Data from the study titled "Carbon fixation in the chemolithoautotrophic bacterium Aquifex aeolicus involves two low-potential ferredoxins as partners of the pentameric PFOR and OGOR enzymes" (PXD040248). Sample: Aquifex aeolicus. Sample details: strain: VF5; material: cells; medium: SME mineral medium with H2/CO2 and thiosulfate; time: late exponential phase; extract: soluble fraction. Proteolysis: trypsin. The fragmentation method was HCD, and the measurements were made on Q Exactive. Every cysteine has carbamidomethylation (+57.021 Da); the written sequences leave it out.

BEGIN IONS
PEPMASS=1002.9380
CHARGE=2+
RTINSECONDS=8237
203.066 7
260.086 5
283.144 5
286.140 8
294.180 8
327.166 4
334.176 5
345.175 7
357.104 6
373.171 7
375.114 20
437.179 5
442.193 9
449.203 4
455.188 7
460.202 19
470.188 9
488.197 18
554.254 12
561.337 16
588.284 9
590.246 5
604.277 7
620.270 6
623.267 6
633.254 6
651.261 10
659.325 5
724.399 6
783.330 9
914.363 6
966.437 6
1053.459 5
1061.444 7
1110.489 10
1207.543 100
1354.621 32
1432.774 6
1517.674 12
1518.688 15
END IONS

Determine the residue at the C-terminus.
Lysine (K)

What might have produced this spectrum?
DSDGLYFPGSGSYAYMFK - 99%

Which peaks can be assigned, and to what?
203.066 b2+, 260.086 SDG internal, 286.140 DGL internal, 294.180 y2+, 334.176 GLY internal, 357.104 b4-H2O+, 373.171 SDGL internal, 375.114 b4+, 449.203 DGLY internal, 460.202 a5+, 470.188 b5-H2O+, 488.197 b5+, 588.284 y4+, 604.277 y11++, 623.267 a6+, 633.254 b6-H2O+, 651.261 b6+, 659.325 y5+, 966.437 y8+, 1110.489 y10+, 1207.543 y11+, 1354.621 y12+, 1517.674 y13+, 1518.688 y13+ 13C